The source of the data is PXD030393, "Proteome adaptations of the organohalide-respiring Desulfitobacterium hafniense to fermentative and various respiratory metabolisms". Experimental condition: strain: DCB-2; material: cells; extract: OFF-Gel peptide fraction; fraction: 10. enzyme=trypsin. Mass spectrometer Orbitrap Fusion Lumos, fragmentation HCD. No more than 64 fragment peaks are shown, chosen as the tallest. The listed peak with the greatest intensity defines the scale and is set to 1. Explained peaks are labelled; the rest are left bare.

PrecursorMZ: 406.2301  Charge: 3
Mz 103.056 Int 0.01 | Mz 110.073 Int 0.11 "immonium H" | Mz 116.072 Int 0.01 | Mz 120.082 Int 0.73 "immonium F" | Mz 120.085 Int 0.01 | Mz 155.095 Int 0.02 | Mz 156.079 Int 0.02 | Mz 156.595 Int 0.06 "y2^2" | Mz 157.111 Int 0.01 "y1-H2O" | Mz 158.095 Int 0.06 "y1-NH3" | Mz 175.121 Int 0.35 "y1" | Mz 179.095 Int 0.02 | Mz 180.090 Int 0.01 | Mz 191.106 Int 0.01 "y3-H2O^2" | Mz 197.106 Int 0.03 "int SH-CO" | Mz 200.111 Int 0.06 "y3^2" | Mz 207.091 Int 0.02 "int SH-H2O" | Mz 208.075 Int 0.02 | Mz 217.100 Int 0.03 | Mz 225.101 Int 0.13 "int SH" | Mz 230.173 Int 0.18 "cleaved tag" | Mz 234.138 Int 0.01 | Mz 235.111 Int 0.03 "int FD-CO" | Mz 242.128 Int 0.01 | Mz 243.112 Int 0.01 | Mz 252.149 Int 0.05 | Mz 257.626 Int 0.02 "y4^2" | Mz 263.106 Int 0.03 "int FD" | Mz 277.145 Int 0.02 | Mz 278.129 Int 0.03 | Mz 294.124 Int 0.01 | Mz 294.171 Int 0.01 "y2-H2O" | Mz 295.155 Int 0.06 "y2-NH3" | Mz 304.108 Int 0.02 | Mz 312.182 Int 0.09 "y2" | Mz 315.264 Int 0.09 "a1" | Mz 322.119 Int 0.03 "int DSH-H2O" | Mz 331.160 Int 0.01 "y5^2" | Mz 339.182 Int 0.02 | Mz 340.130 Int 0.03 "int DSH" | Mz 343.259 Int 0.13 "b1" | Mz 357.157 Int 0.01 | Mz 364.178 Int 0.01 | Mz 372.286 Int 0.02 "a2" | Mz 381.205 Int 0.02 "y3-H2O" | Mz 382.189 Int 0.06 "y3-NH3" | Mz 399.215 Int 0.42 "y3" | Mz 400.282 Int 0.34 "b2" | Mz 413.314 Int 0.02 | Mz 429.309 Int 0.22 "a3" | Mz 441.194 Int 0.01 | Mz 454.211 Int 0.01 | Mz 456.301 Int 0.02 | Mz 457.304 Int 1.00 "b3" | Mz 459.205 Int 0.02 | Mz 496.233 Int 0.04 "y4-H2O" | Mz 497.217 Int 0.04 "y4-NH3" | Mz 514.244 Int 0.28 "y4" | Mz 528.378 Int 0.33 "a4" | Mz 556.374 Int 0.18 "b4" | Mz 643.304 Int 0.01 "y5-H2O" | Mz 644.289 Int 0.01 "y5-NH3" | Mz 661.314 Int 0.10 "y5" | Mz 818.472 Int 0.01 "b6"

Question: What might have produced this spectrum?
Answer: [TMT6plex]-LGGVFDSHR
ID confidence: almost certain

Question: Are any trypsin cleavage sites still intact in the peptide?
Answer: No site was missed.

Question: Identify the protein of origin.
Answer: siroheme decarboxylase (Dhaf_3349, B8G2L7), residues 53 to 61.

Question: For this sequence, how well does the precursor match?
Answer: The calculated m/z is 406.2260, so the error is +10.0 ppm.